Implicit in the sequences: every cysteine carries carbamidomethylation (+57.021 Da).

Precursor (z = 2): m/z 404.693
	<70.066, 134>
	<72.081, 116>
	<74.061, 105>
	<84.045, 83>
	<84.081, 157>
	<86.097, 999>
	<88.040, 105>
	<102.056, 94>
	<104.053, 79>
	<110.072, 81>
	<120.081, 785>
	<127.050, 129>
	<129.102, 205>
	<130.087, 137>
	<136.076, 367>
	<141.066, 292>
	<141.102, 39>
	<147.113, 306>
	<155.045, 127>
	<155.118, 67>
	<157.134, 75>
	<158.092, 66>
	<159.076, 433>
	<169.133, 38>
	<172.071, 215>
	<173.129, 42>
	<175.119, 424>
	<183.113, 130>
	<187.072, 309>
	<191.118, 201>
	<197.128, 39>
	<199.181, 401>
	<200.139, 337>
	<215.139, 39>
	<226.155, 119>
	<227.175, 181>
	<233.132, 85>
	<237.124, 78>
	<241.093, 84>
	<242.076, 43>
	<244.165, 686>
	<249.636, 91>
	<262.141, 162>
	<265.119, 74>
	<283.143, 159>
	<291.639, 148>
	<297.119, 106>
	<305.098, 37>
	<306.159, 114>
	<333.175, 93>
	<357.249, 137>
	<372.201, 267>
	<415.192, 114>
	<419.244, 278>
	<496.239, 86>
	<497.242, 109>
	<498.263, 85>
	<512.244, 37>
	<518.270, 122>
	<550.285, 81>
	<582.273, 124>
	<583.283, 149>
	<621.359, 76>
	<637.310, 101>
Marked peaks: y1 +R at 175.119; y2 +M at 306.159; y3 +L at 419.244; y4 +M at 550.285; y5 +S at 637.310; b2 +GN at 172.071; y1-NH3 at 158.092; b2-NH3 at 155.045; b3-H2O at 241.093; b3-NH3 at 242.076; imm. L/I at 86.097; imm. M at 104.053
Leading candidate: GNSMLMR [0.99]
Molecular formula: C31H57N11O10S2; Calculated monoisotopic mass: 807.3731 Da; Matched intensity: 23%; Cleavages seen: 5 of 6; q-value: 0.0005; Species: Psylliodes chrysocephalus; Observed mass: 807.371 Da; Residues the ladder does not order: G1-N2

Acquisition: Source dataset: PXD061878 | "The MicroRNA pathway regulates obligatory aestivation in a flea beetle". Species: Psylliodes chrysocephalus. Sample details: material: whole body, adult females (pool of 4). The protein sample was treated with trypsin for digestion. Spectra from Q Exactive, fragmentation method HCD.